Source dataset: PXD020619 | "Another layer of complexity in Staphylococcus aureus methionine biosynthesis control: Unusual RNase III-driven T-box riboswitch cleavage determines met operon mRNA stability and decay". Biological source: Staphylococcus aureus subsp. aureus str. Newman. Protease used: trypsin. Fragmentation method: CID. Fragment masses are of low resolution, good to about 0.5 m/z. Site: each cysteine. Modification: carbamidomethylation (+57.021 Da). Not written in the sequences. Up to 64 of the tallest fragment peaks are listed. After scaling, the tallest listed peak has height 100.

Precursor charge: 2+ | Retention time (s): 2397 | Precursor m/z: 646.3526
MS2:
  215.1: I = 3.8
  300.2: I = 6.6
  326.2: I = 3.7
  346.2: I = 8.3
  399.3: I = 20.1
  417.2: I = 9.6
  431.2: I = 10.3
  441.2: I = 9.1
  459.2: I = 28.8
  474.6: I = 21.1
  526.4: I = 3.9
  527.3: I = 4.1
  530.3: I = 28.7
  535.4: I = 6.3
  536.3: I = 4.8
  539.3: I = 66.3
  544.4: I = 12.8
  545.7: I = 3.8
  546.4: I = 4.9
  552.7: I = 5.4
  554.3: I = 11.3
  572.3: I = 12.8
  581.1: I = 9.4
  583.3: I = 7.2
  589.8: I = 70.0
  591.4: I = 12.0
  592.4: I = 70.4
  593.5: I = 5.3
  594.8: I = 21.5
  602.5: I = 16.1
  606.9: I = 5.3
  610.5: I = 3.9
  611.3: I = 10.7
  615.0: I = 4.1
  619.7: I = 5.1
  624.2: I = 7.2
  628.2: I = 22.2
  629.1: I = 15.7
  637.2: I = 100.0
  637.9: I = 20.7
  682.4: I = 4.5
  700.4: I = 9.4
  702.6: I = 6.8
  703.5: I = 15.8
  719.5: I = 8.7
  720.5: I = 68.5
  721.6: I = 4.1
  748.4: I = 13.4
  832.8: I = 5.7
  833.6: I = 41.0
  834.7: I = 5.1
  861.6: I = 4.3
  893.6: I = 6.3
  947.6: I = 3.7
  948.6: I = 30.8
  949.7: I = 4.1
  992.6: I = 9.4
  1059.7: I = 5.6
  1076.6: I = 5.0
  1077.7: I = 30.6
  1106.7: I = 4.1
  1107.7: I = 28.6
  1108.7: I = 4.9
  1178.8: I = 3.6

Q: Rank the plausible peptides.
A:
1. LTEDIQGK[Label:13C(6)15N(2)]VDR[Label:13C(6)15N(4)] (99%)

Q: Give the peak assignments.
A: 637.2 prec-H2O^2 | 592.4 y5 | 589.8 y10^2 | 720.5 y6 | 539.3 y9^2 | 833.6 y7 | 948.6 y8 | 1077.7 y9 | 459.2 b4 | 1107.7 b10 | 399.3 y3 | 703.5 y6-NH3 | 572.3 b5 | 544.4 a5 | 554.3 b5-H2O | 431.2 a4 | 417.2 y7^2 | 581.1 y10-H2O^2 | 700.4 b6 | 992.6 b9 | 441.2 b4-H2O | 702.6 y6-H2O | 300.2 y2 | 535.4 y4 | 893.6 b8 | 1059.7 y9-H2O | 593.5 y5 isotope | 834.7 y7 isotope | 1108.7 b10 isotope | 682.4 b6-H2O | 721.6 y6 isotope | 949.7 y8 isotope | 215.1 b2 | 326.2 b3-H2O | 1178.8 y10

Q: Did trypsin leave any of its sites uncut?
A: The peptide contains none.